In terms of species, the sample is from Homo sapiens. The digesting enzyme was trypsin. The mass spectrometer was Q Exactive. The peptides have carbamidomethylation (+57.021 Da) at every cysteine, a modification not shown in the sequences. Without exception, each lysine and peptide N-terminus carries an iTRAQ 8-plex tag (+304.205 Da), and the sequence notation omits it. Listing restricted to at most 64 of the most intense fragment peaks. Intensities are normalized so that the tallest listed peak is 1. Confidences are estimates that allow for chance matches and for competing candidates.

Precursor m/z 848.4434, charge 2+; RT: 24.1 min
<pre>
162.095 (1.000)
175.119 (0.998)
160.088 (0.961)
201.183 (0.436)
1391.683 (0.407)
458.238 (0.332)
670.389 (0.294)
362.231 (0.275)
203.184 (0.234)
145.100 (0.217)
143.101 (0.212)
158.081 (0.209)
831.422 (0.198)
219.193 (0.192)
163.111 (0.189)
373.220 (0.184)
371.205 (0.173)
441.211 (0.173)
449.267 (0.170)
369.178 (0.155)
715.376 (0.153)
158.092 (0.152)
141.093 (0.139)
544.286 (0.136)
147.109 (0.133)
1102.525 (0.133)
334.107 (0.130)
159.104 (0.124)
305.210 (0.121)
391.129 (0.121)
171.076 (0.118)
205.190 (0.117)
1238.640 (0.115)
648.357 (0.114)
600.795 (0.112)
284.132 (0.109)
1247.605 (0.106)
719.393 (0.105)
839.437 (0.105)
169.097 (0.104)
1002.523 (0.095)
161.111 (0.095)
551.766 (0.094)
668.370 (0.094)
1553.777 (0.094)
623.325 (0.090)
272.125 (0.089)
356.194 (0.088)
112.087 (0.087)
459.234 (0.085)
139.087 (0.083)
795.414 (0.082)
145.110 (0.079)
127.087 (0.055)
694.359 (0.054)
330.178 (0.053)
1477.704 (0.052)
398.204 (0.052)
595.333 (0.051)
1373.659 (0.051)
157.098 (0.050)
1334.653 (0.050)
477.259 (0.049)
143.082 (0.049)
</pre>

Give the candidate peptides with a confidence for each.
#1 GSSSATSVSAVPADR (confidence 99%)

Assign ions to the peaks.
| m/z | ion |
|---|---|
| 175.12 | y1 |
| 458.24 | y4 |
| 715.38 | y7 |
| 1002.52 | y10 |
| 1247.61 | y13 |
| 1334.65 | y14 |
| 362.23 | b1 |
| 449.27 | b2 |
| 623.33 | b4 |
| 694.36 | b5 |
| 795.41 | b6 |
| 1238.64 | b11 |
| 158.09 | y1-NH3 |
| 441.21 | y4-NH3 |
| 595.33 | a4 |
| 839.44 | prec-H2O^2+ |
| 112.09 | Imm-R-NH3 |
| 305.21 | intact tag |

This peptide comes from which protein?
Zinc finger protein 185 (ZNF185, O15231), residues 372 to 386.

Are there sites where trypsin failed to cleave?
No missed sites.